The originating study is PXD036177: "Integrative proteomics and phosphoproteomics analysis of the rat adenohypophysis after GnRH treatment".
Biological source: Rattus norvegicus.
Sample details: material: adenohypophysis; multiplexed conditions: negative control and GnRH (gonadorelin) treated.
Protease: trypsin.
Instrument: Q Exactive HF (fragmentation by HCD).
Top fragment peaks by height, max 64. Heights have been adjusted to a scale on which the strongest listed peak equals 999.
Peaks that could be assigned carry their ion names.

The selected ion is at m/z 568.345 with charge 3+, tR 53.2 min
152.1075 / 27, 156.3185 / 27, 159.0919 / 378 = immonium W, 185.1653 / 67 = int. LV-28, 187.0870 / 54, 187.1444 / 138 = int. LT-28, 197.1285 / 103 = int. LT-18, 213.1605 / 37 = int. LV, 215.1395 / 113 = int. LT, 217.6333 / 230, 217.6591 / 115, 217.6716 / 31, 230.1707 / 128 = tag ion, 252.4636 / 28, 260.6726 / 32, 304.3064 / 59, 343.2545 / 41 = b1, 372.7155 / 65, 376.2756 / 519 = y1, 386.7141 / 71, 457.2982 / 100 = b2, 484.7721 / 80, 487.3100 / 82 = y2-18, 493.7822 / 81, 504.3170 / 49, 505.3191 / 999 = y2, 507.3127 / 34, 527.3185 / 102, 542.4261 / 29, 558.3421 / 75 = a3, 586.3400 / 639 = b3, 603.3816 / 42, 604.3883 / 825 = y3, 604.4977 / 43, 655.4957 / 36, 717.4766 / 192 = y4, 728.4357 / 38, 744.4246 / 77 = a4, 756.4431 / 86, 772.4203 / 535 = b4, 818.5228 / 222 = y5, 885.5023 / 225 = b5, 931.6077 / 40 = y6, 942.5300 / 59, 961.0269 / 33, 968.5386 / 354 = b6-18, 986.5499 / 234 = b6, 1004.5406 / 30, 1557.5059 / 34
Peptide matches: {"(+229.16)-INEWLTLVEK(+229.16)": 0.99}
Modified residues: a TMT 6/10/11-plex tag on the N-terminus and a TMT 6/10/11-plex tag on K10
Formula: C74[13C]8H133N15[15N]2O21
Monoisotopic mass: 1702.0071 Da
Share of listed intensity explained: 80%
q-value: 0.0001
Neutral mass: 1702.013 Da